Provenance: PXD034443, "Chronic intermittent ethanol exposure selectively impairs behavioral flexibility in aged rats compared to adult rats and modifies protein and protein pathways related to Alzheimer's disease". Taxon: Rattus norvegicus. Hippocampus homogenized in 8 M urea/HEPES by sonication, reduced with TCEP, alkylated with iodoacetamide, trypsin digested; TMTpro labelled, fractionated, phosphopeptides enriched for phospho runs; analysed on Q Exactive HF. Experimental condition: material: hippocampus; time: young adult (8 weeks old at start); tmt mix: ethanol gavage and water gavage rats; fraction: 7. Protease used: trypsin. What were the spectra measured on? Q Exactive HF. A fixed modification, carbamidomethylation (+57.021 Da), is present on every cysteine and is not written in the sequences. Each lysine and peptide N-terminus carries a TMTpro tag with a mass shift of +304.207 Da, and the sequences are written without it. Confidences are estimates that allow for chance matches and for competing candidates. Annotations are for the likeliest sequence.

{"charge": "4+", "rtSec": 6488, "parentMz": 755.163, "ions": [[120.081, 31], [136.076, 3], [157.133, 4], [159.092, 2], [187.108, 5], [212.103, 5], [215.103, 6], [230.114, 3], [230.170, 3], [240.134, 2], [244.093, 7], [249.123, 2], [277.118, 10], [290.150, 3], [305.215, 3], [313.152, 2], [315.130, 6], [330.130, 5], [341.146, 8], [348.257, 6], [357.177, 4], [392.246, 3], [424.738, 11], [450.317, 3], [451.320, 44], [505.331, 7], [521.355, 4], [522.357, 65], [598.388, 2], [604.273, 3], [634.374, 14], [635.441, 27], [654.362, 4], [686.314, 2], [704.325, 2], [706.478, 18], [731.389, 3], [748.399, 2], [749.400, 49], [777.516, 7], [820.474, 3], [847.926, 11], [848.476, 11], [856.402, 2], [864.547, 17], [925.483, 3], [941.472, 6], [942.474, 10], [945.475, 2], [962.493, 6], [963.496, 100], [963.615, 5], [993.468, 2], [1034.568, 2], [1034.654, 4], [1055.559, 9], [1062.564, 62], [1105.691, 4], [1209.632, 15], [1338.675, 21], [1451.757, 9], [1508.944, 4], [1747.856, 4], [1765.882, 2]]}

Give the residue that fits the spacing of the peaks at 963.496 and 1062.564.
Measured gap 99.068 versus residue mass 99.068: a match to valine (V).

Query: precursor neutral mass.
(m/z − 1.00728) × 4 = 3016.623 Da.

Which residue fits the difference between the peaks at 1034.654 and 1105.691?
The observed gap, 71.037, agrees with the residue mass of alanine (A), 71.037.

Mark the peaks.
y_1 +K: 451.320
y_2 +A: 522.357
y_3 +I: 635.441
y_4 +A: 706.478
y_5 +A: 777.516
y_6 +S: 864.547
y_7 +V: 963.615
y_8 +A: 1034.654
y_9 +A: 1105.691
b_1 +S: 392.246
b_2 +L: 505.331
b_3 +E: 634.374
b_4 +D: 749.400
b_5 +V: 848.476
b_6 +D: 963.496
b_7 +V: 1062.564
b_8 +F: 1209.632
b_9 +E: 1338.675
b_10 +I: 1451.757
b_13 +NEA: 1765.882
b_4-18: 731.389
a_5: 820.474
a_7: 1034.568
internal VS: 187.108
internal SAA-18: 212.103
internal DV: 215.103
internal SAA: 230.114
internal NE: 244.093
internal FE-28: 249.123
internal FE: 277.118
internal AFA: 290.150
internal NEA: 315.130
internal DVD: 330.130
internal EIN: 357.177
immonium F: 120.081
intact tag: 305.215

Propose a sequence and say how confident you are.
SLEDVDVFEINEAFAAVSAAIAK (near certain, 99%)

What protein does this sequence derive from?
Acetyl-CoA acetyltransferase, cytosolic (Acat2, Q5XI22), residues 311 to 333 (other genes whose proteins hold it: 1).

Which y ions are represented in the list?
y1, y2, y3, y4, y5, y6, y7, y8 and y9.

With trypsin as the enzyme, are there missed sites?
Count: 0.